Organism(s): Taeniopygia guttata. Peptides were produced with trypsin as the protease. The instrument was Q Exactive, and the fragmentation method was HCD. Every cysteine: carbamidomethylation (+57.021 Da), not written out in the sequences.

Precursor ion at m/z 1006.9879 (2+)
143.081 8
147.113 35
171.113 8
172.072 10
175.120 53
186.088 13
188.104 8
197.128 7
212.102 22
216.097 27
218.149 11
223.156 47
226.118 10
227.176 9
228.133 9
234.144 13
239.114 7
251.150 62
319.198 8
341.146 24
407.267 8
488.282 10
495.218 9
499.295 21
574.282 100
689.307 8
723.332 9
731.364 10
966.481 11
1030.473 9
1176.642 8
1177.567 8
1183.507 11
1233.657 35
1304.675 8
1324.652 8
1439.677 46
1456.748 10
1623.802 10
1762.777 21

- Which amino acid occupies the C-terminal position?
  K (lysine).

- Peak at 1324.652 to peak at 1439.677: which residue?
  Delta = 115.025; match: aspartate (D) (residue mass 115.027).

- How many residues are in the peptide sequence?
  A total of 17 residues.

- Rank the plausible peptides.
  HLN(+0.98)EIDLFNNIDPNESK
Chance of being right: 0.95

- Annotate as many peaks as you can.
  y1+ at 147.113, int(PN) at 212.102, a2+ at 223.156, int(NI) at 228.133, y2+ at 234.144, b2+ at 251.150, int(PNE) at 341.146, b4+ at 495.218, y5+ at 574.282, y6+ at 689.307, b6+ at 723.332, y9+ at 1030.473, b11+ at 1324.652, b12+ at 1439.677, b15-NH3+ at 1762.777

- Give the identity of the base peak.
  That peak, m/z 574.282, is y5+: the last 5 residues (PNESK), charge 1+.

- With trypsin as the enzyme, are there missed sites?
  Count: 0.

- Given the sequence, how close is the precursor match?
  Using the theoretical m/z of 1006.9816, one obtains an error of +6.2 ppm.